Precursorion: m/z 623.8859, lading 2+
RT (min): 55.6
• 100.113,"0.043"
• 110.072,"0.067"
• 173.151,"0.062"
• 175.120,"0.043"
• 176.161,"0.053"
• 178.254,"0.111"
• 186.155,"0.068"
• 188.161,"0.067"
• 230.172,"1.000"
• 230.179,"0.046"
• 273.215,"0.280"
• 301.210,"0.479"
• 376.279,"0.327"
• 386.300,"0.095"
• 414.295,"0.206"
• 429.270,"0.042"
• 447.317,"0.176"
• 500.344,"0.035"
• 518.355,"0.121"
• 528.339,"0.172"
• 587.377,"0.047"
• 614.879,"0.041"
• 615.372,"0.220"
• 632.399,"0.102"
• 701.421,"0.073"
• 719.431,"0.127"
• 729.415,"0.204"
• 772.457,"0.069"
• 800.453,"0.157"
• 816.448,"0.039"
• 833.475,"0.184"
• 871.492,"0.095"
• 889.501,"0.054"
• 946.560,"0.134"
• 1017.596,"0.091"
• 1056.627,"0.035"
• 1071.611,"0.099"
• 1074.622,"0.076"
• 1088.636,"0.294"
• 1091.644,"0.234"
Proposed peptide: (tmt)-AINSNAAK(tmt)
Estimated confidence: 99%
Calculated monoisotopic mass: 1245.7447 Da; Error: +10.1 ppm; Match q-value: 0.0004; Source protein: Site-specific DNA-methyltransferase (adenine-specific) (Dhaf_0179, B8FZG4); Protein positions: 258-265; Taxon: Desulfitobacterium hafniense; Precursor neutral mass: 1245.757 Da; Stretches of unproven order: none
Interpreted peaks: 376.279 = y1, 447.317 = y2, 518.355 = y3, 632.399 = y4, 719.431 = y5, 833.475 = y6, 946.560 = y7, 301.210 = b1, 414.295 = b2, 528.339 = b3, 615.372 = b4, 729.415 = b5, 800.453 = b6, 871.492 = b7, 701.421 = y5-18, 816.448 = y6-17, 273.215 = a1, 386.300 = a2, 500.344 = a3, 587.377 = a4, 772.457 = a6, 614.879 = parent-18^2, 230.172 = tag ion

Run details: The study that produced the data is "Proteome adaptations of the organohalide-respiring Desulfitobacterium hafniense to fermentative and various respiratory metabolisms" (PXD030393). Taxon: Desulfitobacterium hafniense DCB-2. Enzymatic digestion was performed using trypsin. Fragment spectra were generated by HCD and measured on Orbitrap Fusion Lumos.